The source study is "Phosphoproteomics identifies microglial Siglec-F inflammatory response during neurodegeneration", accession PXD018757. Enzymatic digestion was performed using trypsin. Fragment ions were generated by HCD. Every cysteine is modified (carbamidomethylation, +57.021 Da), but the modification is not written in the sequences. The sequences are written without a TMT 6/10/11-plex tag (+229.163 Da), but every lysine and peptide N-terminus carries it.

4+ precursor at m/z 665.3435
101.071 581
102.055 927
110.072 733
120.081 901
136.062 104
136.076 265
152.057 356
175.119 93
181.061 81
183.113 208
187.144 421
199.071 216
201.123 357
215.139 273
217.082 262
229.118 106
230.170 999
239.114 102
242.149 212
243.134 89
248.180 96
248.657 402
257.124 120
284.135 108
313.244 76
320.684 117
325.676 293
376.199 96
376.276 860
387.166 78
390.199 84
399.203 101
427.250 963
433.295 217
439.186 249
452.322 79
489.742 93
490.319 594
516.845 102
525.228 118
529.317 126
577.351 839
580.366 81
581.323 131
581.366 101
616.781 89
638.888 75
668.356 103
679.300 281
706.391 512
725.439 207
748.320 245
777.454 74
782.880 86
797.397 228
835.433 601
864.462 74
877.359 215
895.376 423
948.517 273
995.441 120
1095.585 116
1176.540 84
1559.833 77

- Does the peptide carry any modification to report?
  Yes, it carries phosphorylation on S3.

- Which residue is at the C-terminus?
  The residue is lysine (K).

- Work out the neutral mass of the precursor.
  2657.345 Da [(m/z − 1.00728) × 4].

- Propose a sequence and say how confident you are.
  AGS[Phospho]PGSEVVTLQQFLEESNK (0.99)

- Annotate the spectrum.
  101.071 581 Imm-Q
102.055 927 Imm-E
110.072 733 unassigned
120.081 901 Imm-F
136.062 104 unassigned
136.076 265 unassigned
152.057 356 unassigned
175.119 93 unassigned
181.061 81 unassigned
183.113 208 VT-H2O internal
187.144 421 TL-CO internal
199.071 216 SE-H2O internal
201.123 357 VT internal
215.139 273 TL internal
217.082 262 SE internal
229.118 106 EV internal
230.170 999 whole tag
239.114 102 unassigned
242.149 212 LQ internal
243.134 89 LE internal
248.180 96 unassigned
248.657 402 unassigned
257.124 120 QQ internal
284.135 108 unassigned
313.244 76 unassigned
320.684 117 unassigned
325.676 293 unassigned
376.199 96 unassigned
376.276 860 y1
387.166 78 unassigned
390.199 84 FLE internal
399.203 101 unassigned
427.250 963 b3-H3PO4
433.295 217 unassigned
439.186 249 unassigned
452.322 79 unassigned
489.742 93 unassigned
490.319 594 y2
516.845 102 unassigned
525.228 118 b3
529.317 126 unassigned
577.351 839 y3
580.366 81 unassigned
581.323 131 b5-H3PO4
581.366 101 unassigned
616.781 89 unassigned
638.888 75 unassigned
668.356 103 b6-H3PO4
679.300 281 b5
706.391 512 y4
725.439 207 unassigned
748.320 245 b6-H2O
777.454 74 unassigned
782.880 86 unassigned
797.397 228 b7-H3PO4
835.433 601 y5
864.462 74 unassigned
877.359 215 b7-H2O
895.376 423 b7
948.517 273 y6
995.441 120 unassigned
1095.585 116 y7
1176.540 84 b10-H2O
1559.833 77 unassigned

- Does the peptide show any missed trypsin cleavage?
  No missed sites.

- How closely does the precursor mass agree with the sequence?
  Using the theoretical m/z of 665.3412, one obtains an error of +3.5 ppm.

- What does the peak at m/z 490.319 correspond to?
  mz=490.319; ion=y2; description=the last 2 residues (NK), charge 1+

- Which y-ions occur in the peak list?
  y1, y2, y3, y4, y5, y6 and y7.